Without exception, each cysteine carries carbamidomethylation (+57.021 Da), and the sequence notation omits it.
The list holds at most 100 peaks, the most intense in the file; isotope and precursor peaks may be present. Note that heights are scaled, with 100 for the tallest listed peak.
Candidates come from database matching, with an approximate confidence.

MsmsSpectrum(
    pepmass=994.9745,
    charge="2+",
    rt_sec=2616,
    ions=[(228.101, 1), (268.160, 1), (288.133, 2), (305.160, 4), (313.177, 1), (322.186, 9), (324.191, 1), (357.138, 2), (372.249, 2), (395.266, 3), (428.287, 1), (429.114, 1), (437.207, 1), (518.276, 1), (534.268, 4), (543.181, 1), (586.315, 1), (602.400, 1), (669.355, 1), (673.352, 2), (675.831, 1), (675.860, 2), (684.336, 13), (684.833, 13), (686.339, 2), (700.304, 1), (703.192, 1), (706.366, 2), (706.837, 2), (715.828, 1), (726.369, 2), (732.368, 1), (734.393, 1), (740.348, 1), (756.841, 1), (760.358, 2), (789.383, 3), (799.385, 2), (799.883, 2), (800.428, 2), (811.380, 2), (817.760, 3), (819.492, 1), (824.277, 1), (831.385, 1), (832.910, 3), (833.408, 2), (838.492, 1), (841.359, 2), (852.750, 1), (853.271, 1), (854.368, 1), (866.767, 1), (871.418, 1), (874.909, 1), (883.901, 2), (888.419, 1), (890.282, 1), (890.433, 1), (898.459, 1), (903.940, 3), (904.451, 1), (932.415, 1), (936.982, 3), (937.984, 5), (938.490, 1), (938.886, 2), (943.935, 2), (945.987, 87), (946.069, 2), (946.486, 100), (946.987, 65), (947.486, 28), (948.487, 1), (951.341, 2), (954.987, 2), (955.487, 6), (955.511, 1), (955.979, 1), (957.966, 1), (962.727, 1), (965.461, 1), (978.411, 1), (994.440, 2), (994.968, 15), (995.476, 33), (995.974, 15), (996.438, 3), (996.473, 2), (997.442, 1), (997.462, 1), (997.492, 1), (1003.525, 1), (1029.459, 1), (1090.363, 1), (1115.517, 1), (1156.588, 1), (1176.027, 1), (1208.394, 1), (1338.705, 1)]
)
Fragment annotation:
y2-NH3: 305.160
y2: 322.186
b4-H3PO4: 395.266
y3: 437.207
y4: 534.268
y11-NH3^2: 675.831
y11^2: 684.336
y11^2+i: 684.833
y12-NH3^2: 740.348
y6: 760.358
y13-H2O^2: 789.383
y14-H3PO4^2: 832.910
y14-H3PO4^2+i: 833.408
y7: 888.419
p-H3PO4^2: 945.987
p-H3PO4^2+i: 946.486
p-H3PO4^2+2i: 946.987
p-H3PO4^2+3i: 947.486
p^2: 994.968
p^2+i: 995.476
p^2+2i: 995.974
p^2+3i: 996.473
Best hit: LIS[Phospho]VEPRPEQPEPDFR
Reliability: 0.99
PTMs: phosphorylation on S3; Precursor error: -3.0 ppm; Matched intensity: 76%; Protein: Unconventional myosin-Ig (MYO1G, B0I1T2); Protein's organism: Homo sapiens

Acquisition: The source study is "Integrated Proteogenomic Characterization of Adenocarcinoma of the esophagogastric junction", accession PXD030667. The sample analysed here came from Homo sapiens. The sample was digested using trypsin. Which instrument? autoflex.